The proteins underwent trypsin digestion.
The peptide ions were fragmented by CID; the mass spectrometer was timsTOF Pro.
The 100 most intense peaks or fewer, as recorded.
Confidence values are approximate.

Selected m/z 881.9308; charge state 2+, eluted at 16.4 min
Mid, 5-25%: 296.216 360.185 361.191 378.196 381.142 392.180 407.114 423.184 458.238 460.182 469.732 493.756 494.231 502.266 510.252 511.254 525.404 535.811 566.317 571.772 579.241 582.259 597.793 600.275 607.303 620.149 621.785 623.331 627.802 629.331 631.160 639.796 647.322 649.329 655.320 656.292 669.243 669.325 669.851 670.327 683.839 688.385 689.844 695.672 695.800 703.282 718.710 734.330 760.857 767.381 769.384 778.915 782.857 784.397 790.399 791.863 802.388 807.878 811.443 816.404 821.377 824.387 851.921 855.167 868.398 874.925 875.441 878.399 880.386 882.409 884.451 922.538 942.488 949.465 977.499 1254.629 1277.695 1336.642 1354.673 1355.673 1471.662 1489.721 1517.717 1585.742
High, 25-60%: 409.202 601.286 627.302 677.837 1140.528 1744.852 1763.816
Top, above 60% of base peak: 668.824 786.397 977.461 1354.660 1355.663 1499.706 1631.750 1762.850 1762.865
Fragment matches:
- y3-NH3, 392.180
- y3, 409.202
- y4, 510.252
- b5, 601.286
- y5, 623.331
- b11^2, 627.302
- b11^2 M+1, 627.802
- b12-H2O^2, 668.824
- b12-H2O^2 M+1, 669.325
- b12^2, 677.837
- y6-NH3, 769.384
- y6, 786.397
- b14-NH3^2, 807.878
- b14^2, 816.404
- b7, 821.377
- b8, 878.399
- y8, 942.488
- a9, 949.465
- b9, 977.461
- b10, 1140.528
- b12-H2O, 1336.642
- b12, 1354.660
- b12 M+1, 1355.663
- b12 M+1, 1355.673
- a13, 1489.721
- b13-H2O, 1499.706
- b13, 1517.717
- b14, 1631.750
- parent, 1762.850
Leading candidate: RTVDEGYGVYLTYNL
Confidence: 0.99
Could also be: none found
Elemental formula: C80H119N19O26
Monoisotopic mass: 1761.8574 Da
Mass error: -5.8 ppm
Share of listed intensity explained: 60%
Bonds covered: 9 of 14
Observed mass: 1761.847 Da